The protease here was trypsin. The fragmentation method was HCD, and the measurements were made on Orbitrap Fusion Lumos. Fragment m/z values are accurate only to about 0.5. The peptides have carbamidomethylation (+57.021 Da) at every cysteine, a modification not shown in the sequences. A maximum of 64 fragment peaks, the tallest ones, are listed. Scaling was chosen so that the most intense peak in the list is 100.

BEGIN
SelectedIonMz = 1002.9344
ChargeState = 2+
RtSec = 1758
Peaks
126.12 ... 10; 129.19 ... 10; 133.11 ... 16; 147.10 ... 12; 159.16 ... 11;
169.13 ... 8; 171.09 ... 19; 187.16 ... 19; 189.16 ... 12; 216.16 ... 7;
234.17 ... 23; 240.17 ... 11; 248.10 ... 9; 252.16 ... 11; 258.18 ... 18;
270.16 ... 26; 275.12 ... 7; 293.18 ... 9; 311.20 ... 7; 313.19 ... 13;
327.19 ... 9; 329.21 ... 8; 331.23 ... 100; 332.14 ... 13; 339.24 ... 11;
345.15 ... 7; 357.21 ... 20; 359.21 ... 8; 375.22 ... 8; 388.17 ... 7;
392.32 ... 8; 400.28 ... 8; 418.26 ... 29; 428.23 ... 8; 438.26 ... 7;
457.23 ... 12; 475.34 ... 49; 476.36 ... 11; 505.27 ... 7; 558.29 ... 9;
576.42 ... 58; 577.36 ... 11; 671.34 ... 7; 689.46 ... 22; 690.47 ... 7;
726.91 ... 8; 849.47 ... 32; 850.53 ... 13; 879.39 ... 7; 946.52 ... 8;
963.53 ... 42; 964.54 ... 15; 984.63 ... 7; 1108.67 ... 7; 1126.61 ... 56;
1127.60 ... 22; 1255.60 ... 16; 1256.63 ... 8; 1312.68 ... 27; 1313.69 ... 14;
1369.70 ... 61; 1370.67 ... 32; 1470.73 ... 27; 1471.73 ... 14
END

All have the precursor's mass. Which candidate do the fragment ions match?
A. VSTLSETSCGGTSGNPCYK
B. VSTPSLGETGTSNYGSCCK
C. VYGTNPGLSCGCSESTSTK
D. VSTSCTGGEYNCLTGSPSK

It is D, VSTSCTGGEYNCLTGSPSK. b and y ions that find a matching peak: 2 for A, 2 for B, 5 for C and 17 for D.

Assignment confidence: very strong
Assigned peaks: 129.19 [y1-H2O] | 147.10 [y1] | 159.16 [a2] | 169.13 [b2-H2O] | 187.16 [b2] | 216.16 [y2-H2O] | 234.17 [y2] | 270.16 [b3-H2O] | 313.19 [y3-H2O] | 331.23 [y3] | 357.21 [b4-H2O] | 375.22 [b4] | 400.28 [y4-H2O] | 418.26 [y4] | 457.23 [y5-H2O] | 475.34 [y5] | 476.36 [y5 isotope] | 558.29 [y6-H2O] | 576.42 [y6] | 577.36 [y6 isotope] | 671.34 [y7-H2O] | 689.46 [y7] | 690.47 [y7 isotope] | 726.91 [y14-H2O 2+] | 849.47 [y8] | 850.53 [y8 isotope] | 879.39 [b9] | 946.52 [y9-NH3] | 963.53 [y9] | 964.54 [y9 isotope] | 1108.67 [y10-H2O] | 1126.61 [y10] | 1127.60 [y10 isotope] | 1255.60 [y11] | 1256.63 [y11 isotope] | 1312.68 [y12] | 1313.69 [y12 isotope] | 1369.70 [y13] | 1370.67 [y13 isotope] | 1470.73 [y14] | 1471.73 [y14 isotope]